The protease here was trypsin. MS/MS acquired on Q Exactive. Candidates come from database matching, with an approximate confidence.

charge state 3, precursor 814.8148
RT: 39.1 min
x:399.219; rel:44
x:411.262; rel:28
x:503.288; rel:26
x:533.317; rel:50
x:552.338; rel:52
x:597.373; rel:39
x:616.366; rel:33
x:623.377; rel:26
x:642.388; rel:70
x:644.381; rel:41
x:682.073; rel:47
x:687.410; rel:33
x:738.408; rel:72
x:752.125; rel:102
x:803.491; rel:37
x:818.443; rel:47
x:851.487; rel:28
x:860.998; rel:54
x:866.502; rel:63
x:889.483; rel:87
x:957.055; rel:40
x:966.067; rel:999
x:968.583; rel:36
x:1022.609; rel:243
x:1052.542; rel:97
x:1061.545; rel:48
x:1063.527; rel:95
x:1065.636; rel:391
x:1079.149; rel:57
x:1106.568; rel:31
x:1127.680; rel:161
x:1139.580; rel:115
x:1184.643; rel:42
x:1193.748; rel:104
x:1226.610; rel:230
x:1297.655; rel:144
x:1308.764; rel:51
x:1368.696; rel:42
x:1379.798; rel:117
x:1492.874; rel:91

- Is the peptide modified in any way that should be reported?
  Modifications to report: none.

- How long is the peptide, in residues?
  Length: 23 residues.

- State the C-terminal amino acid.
  Lysine, symbol K.

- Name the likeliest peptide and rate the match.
  STPLLPLDILADKPPTKPLDVAK (prob. 99%)

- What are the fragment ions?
  966.067 is y18²⁺, 1065.636 is y10, 1022.609 is y19²⁺, 1127.680 is y21²⁺, 1379.798 is y13, 1193.748 is y11, 752.125 is y21³⁺, 1492.874 is y14, 642.388 is y6, 1079.149 is y20²⁺, 860.998 is y16²⁺, 552.338 is internal PLDIL, 1308.764 is y12, 533.317 is y10²⁺, 399.219 is b4, 957.055 is y18-H2O²⁺, 597.373 is y11²⁺, 803.491 is y15²⁺, 968.583 is y9, 623.377 is internal PLDILA